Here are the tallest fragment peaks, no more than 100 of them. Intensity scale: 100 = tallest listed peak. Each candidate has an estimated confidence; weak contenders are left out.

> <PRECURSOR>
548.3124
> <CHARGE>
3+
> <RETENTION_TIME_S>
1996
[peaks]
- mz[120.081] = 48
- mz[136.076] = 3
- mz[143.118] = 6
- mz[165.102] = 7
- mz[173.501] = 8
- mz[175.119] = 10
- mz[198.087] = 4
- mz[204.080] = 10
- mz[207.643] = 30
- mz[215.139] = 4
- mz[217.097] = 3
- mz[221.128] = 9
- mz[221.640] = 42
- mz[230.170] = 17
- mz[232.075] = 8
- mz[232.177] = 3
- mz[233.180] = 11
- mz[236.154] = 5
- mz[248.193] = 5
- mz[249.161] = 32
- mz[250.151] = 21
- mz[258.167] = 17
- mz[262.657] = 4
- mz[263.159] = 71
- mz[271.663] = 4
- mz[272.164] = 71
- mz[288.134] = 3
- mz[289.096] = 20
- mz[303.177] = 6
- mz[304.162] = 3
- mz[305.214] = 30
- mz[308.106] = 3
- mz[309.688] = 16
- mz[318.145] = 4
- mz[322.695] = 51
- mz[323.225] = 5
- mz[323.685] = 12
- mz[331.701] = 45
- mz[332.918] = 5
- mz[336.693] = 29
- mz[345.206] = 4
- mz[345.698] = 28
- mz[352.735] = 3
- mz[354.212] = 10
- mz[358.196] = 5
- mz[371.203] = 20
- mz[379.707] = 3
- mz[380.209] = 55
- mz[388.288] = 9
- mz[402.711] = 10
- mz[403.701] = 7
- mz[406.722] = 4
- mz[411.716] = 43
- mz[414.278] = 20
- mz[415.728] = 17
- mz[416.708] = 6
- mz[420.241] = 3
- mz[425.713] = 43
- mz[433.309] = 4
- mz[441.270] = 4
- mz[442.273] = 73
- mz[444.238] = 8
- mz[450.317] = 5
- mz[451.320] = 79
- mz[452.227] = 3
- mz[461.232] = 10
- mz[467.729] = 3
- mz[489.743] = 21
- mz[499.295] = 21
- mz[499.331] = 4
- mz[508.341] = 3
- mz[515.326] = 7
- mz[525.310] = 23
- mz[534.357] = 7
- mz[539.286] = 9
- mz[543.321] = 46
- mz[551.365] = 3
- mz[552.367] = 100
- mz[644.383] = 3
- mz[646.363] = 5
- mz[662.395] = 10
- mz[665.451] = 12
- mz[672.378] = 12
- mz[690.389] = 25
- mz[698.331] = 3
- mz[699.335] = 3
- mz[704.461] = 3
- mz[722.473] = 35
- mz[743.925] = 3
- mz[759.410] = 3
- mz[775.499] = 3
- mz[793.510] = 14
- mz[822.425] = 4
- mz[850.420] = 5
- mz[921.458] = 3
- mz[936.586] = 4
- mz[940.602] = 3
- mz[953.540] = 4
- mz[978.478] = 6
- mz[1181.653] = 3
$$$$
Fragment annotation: 451.320 -> y1, 552.367 -> y2, 665.451 -> y3, 722.473 -> y4, 793.510 -> y5, 953.540 -> y6, 442.273 -> b1, 221.640 -> b1++, 543.321 -> b2, 272.164 -> b2++, 690.389 -> b3, 345.698 -> b3++, 850.420 -> b4, 425.713 -> b4++, 921.458 -> b5, 461.232 -> b5++, 978.478 -> b6, 489.743 -> b6++, 433.309 -> y1-H2O, 534.357 -> y2-H2O, 704.461 -> y4-H2O, 352.735 -> y4-H2O++, 775.499 -> y5-H2O, 525.310 -> b2-H2O, 263.159 -> b2-H2O++, 672.378 -> b3-H2O, 336.693 -> b3-H2O++, 416.708 -> b4-H2O++, 452.227 -> b5-H2O++, 414.278 -> a1, 515.326 -> a2, 662.395 -> a3, 822.425 -> a4, 204.080 -> internal C[Carbamidomethyl]A-CO, 215.139 -> internal LT, 232.075 -> internal C[Carbamidomethyl]A, 289.096 -> internal C[Carbamidomethyl]AG, 308.106 -> internal FC[Carbamidomethyl], 120.081 -> imm(F), 305.214 -> tag ion
Match: [TMTpro]-HTFC[Carbamidomethyl]AGLTK[TMTpro] (confident)
Modified residues: a TMTpro tag on the N-terminus, carbamidomethylation on C4 and a TMTpro tag on K9
Chemical formula: C61[13C]14H121N15[15N]4O19S
Calculated monoisotopic mass: 1641.9158 Da
Matched intensity: 60%
Cleavages seen: 8 of 8
Protein: Haptoglobin (Hp, P06866)
Organism: Rattus norvegicus
Precursor neutral mass: 1641.915 Da
Order taken from the database: none

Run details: The sample analysed here came from Rattus norvegicus. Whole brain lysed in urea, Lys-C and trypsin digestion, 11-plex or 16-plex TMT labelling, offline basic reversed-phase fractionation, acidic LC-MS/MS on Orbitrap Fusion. Recorded for this sample: material: whole brain. Digested with trypsin. Instrument: Orbitrap Fusion; fragmentation: HCD.